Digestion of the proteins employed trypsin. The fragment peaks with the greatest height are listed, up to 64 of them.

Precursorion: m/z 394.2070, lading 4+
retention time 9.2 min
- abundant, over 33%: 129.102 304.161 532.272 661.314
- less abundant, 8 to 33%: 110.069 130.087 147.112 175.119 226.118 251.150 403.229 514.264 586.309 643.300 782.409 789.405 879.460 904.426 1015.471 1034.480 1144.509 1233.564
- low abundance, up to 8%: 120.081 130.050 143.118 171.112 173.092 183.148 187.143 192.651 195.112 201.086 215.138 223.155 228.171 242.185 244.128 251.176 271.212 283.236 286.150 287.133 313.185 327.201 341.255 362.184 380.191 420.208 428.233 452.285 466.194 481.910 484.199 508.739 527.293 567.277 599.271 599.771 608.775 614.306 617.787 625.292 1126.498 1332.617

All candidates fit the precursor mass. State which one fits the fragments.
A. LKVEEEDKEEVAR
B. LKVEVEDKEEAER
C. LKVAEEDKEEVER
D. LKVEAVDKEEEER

C, peptide LKVAEEDKEEVER.

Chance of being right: 99%
Marked peaks: 661.314 y5, 304.161 y2, 532.272 y4, 175.119 y1, 403.229 y3, 1015.471 y8-H2O, 904.426 y7, 1233.564 y10, 1144.509 y9-H2O, 514.264 y4-H2O, 643.300 y5-H2O, 789.405 y6, 242.185 b2, 244.128 int(DK), 201.086 int(AE), 171.112 int(VA), 1332.617 y11, 341.255 b3, 286.150 y2-H2O, 608.775 y10-NH3 2+, 143.118 int(VA-CO), 173.092 int(AE-CO), 287.133 y2-NH3, 228.171 int(KV)
Probable second peptide in the scan: HLEPHFSADK, charge 3, m/z 394.20; its peaks: 147.112 y1, 251.150 b2, 380.191 b3, 420.208 y4, 567.277 y5, 614.306 b5